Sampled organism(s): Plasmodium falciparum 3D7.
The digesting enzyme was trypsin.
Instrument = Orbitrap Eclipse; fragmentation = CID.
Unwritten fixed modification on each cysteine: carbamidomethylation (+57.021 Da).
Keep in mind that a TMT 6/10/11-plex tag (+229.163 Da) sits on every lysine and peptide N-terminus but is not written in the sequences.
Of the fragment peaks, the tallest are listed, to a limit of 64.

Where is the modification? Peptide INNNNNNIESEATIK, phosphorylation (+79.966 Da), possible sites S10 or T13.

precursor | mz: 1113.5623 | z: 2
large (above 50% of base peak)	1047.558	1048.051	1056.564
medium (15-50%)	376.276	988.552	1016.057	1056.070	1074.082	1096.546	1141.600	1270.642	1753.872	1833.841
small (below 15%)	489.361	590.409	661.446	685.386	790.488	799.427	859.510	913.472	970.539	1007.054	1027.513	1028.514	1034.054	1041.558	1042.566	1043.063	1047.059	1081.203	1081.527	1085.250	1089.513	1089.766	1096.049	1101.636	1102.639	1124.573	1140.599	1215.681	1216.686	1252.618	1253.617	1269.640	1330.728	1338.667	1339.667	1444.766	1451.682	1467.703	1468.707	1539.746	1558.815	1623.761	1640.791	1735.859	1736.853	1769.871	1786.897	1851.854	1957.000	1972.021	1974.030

Take y3 at 590.409, y4 at 661.446 and y5 at 790.488: this evidence fits S10 and not T13. INNNNNNIES[+79.9663]EATIK, modified at S10.

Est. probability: 0.99
Labelled peaks: 376.276: y1 +K; 489.361: y2 +I; 590.409: y3 +T; 661.446: y4 +A; 790.488: y5 +E; 685.386: b4; 799.427: b5 +N; 913.472: b6 +N; 1027.513: b7 +N; 1140.599: b8 +I; 1269.640: b9 +E; 859.510: y6-H3PO4; 988.552: y7-H3PO4; 1101.636: y8-H3PO4; 1215.681: y9-H3PO4; 1252.618: b9-NH3; 1338.667: b10-H3PO4; 1467.703: b11-H3PO4; 1028.514: b7 M+1; 1102.639: y8-H3PO4 M+1; 1141.600: b8 M+1; 1216.686: y9-H3PO4 M+1; 1253.617: b9-NH3 M+1; 1270.642: b9 M+1